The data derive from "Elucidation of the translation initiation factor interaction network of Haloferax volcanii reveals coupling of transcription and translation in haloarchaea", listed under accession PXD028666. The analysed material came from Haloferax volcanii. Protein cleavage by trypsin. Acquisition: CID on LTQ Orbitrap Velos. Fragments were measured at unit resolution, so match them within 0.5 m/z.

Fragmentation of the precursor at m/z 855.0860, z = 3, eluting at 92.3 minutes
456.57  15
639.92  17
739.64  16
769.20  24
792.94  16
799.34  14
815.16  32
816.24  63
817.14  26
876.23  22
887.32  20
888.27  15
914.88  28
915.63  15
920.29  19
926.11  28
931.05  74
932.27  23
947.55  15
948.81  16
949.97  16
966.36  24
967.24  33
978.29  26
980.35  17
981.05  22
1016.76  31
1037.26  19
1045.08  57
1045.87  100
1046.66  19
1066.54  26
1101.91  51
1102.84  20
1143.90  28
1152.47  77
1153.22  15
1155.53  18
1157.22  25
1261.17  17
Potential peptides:
1. M(ox)ITLGTASAAPGEMDVGRLEVGESR (0.90)
Precursor error: -2.2 ppm
Explained intensity: 28%
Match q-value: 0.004
Measured neutral mass: 2562.236 Da
Fragment assignments: y15(2+) (816.24) | y17(2+) (887.32) | y19(2+) (966.36) | y20(2+) (1016.76) | y21(2+) (1045.08) | y22(2+) (1101.91) | y23(2+) (1152.47)